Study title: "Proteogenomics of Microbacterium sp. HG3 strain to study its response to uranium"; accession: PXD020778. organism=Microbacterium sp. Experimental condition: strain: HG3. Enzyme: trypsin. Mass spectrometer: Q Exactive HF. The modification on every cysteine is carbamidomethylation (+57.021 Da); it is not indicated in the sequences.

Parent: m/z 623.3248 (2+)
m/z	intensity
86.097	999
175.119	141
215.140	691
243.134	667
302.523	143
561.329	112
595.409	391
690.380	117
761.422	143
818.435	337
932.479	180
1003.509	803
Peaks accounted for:
m/z 175.119: y1
m/z 561.329: y5
m/z 690.380: y6
m/z 761.422: y7
m/z 818.435: y8
m/z 932.479: y9
m/z 1003.509: y10
m/z 243.134: b2
m/z 215.140: a2
m/z 86.097: immonium L/I
Best candidate: IEANGAESISVR
Probability: 99%
Chemical formula: C51H88N16O20
Mass error: -0.8 ppm
Intensity explained: 89%
Cleavages seen: 7 of 11
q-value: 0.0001
Residues whose order the peaks leave open: I1-E2, S8-V11